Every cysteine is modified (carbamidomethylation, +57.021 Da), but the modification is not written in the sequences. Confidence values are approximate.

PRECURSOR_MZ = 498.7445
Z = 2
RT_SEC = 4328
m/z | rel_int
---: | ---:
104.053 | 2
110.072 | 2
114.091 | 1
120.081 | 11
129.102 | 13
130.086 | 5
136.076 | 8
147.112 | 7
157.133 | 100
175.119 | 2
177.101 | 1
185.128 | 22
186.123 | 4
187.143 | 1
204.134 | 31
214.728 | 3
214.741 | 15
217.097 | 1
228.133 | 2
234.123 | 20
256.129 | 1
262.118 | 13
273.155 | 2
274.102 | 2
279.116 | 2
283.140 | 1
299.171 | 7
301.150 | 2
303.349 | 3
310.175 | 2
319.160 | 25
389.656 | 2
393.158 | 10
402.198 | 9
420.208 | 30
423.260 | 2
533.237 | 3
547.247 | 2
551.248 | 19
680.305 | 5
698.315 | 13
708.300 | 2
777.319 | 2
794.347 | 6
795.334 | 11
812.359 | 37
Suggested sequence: AINFMTN[+0.9840]GK (confidence 0.99)
Molecular formula: C43H69N11O14S | Calculated monoisotopic mass: 995.4746 Da | Share of listed intensity explained: 89% | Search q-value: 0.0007 | Neutral mass: 995.474 Da
Fragment annotation: 104.053: immonium M; 120.081: immonium F; 129.102: y1-H2O; 130.086: y1-NH3; 147.112: y1; 157.133: a2; 185.128: b2; 186.123: y2-H2O; 204.134: y2; 228.133: IN internal; 234.123: NF-CO internal; 262.118: NF internal; 274.102: TN[+0.9840]G internal; 279.116: FM internal; 299.171: b3; 301.150: y3-H2O; 319.160: y3; 393.158: NFM internal; 402.198: y4-H2O; 420.208: y4; 533.237: y5-H2O; 551.248: y5; 680.305: y6-H2O; 698.315: y6; 794.347: y7-H2O; 795.334: y7-NH3; 812.359: y7

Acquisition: Experimental condition: organism: microbial mat metagenome (Epsilon- and Gammaproteobacteria); material: filamentous microbial biofilm; setting: shallow-water marine gas vent, about 3 m depth; extract: total protein, Laemmli buffer and urea, in-gel trypsin digest; method: label-free nanoLC-MS/MS, C18, Q Exactive HF, data-dependent acquisition. enzyme=trypsin.